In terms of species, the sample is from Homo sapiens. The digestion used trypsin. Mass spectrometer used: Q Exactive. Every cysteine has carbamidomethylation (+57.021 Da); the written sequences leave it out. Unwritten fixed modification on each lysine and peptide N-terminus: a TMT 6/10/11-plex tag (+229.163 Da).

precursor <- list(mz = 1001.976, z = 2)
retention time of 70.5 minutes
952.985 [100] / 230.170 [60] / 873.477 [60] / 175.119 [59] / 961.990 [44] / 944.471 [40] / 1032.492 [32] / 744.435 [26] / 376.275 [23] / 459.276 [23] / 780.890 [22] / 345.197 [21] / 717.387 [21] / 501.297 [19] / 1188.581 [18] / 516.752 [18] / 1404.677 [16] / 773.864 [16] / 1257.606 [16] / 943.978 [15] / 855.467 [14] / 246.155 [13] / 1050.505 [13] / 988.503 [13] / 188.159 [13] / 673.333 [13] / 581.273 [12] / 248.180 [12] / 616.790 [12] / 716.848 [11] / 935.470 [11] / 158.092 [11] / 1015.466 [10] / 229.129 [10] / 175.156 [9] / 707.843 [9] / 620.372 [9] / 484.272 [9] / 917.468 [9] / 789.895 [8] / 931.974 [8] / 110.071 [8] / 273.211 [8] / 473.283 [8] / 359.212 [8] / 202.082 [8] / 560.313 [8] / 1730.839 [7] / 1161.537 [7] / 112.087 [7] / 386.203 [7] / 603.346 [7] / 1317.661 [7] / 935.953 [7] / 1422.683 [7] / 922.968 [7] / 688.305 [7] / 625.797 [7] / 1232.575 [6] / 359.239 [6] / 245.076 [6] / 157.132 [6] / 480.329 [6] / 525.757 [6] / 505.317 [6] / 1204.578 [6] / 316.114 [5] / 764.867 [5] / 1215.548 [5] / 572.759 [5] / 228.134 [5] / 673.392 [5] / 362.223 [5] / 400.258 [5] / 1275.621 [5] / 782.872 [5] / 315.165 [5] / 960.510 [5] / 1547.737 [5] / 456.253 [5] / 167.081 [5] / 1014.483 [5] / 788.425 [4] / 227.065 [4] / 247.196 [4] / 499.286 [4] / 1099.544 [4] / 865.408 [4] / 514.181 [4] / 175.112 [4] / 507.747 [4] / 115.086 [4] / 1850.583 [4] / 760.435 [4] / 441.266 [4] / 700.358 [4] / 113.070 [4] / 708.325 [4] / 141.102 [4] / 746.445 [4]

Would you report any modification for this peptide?
Yes. Mods: phosphorylation on S4.

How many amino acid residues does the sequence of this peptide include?
Residues: 15.

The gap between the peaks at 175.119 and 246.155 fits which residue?
A gap of 71.036 fits alanine (A), residue mass 71.037.

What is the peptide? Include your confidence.
DRFS(+79.97)AEDEALSNIAR
Assignment confidence: 99%
Also possible: -

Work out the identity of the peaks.
y1 175.119, y2 246.155, y3 359.239, y4 473.283, y5 560.313, y6 673.392, y7 744.435, y8 873.477, y9 988.503, y11 1188.581, b1 345.197, b2 501.297, y1-NH3 158.092, y2-NH3 229.129, y4-NH3 456.253, y8-H2O 855.467, y10-H2O 1099.544, y12-H3PO4 1257.606, y13-H3PO4 1404.677, y14-H3PO4^2 780.890, b2-NH3 484.272, b4-H3PO4 717.387, b5-H3PO4 788.425, b6-H3PO4 917.468, b7-H3PO4 1032.492, b7-H3PO4^2 516.752, b8-H3PO4 1161.537, b8-H3PO4^2 581.273, b9-H3PO4 1232.575, b9-H3PO4^2 616.790, b10-H3PO4^2 673.333, b11-H3PO4^2 716.848, b12-H3PO4^2 773.864, b14-H3PO4 1730.839, a3 620.372, precursor-H3PO4^2 952.985, internal SN 202.082, internal ED-H2O 227.065, internal NI 228.134, internal ED 245.076, internal LSN 315.165, internal AED 316.114, internal ALSN 386.203, imm(R-NH3) 112.087, whole tag 230.170

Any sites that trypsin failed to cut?
n = 1; after R2.

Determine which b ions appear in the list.
b1 and b2.

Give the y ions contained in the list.
y1, y2, y3, y4, y5, y6, y7, y8, y9 and y11.

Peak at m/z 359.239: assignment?
The ion at m/z 359.239 is y3, corresponding to the last 3 residues (IAR), charge 1+.